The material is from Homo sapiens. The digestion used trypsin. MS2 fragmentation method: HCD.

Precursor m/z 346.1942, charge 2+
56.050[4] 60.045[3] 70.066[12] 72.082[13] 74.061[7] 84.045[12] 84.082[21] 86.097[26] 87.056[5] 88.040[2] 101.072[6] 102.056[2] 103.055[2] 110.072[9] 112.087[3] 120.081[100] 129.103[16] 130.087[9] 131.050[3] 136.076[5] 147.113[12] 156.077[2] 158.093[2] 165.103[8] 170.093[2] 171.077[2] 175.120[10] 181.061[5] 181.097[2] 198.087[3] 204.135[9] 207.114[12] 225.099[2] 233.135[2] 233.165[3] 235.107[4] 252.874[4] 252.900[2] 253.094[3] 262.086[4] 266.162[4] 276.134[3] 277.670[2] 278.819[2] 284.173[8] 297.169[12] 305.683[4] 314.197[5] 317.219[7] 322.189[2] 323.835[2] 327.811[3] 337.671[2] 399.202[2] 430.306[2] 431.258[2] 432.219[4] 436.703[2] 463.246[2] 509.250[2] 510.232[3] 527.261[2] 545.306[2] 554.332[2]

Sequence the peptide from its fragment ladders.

A neutral mass of 690.374 Da follows from the precursor at m/z 346.1942 with charge 2+.

From the C-terminus, the y series, with water plus one proton (19.018) as its origin:
y1 147.113: +128.095 = K
y2 204.135: +57.022 = G
y3 317.219: +113.084 = L/I
y? 431.258: +114.039 = a mass that would fit N, or G + G
Final y -> MH+: 260.12 = possibly L/I + M(+15.99), or P + Y

That gives [260.12][114.039]LGK; these steps do not settle the rest. Read L as L or I.

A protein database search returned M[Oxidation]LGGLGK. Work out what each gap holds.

M[Oxidation]L accounts for the 260.12 gap (calc. 260.119).
GG accounts for the 114.039 gap (calc. 114.043).
Whole peptide: calculated 690.373 Da, measured 690.374.

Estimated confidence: 95%
Peaks accounted for: 84.082 (imm. K-NH3) | 86.097 (imm. L/I) | 129.103 (y1-H2O) | 130.087 (y1-NH3) | 147.113 (y1) | 204.135 (y2) | 233.135 (a2) | 314.197 (precursor-CH4SO(2+)) | 317.219 (y3) | 431.258 (y5) | 527.261 (b6-H2O)